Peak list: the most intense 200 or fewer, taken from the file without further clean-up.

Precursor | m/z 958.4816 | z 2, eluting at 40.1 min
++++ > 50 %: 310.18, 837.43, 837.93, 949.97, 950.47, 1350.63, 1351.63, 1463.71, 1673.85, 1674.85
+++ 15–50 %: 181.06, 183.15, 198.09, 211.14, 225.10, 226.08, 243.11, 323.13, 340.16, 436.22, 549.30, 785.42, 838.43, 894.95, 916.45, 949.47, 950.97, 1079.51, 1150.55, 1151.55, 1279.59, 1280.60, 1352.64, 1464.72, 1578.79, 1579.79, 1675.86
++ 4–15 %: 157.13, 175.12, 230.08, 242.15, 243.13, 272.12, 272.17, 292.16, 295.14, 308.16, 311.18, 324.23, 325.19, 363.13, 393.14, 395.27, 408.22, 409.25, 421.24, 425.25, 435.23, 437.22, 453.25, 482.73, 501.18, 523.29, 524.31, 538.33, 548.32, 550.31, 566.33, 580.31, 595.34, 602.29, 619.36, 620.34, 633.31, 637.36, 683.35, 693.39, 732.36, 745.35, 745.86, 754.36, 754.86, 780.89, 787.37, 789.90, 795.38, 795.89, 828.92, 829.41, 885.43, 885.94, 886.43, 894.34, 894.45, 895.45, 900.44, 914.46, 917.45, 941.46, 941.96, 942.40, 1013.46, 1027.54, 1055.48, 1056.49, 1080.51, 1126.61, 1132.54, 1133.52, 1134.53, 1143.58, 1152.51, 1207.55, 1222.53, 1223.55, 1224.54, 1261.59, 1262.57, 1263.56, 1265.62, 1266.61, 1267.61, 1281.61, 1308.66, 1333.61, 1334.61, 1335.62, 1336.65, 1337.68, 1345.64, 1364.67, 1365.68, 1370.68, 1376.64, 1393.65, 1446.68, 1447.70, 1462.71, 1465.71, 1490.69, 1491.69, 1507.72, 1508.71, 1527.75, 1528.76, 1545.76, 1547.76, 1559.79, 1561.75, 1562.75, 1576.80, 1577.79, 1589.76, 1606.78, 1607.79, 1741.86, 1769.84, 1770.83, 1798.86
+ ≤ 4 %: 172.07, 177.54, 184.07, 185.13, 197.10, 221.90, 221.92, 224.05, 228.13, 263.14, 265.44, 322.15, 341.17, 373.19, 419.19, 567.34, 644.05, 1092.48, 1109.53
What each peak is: none
Peptide call: no confident match
Observed mass: 1914.949 Da

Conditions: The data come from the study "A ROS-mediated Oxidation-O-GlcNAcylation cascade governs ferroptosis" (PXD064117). Sample: Homo sapiens. Experimental condition: material: gel band of OGT protein; extract: SDS-PAGE in-gel trypsin digest. The protease used was trypsin. Acquisition: HCD on Orbitrap Fusion Lumos.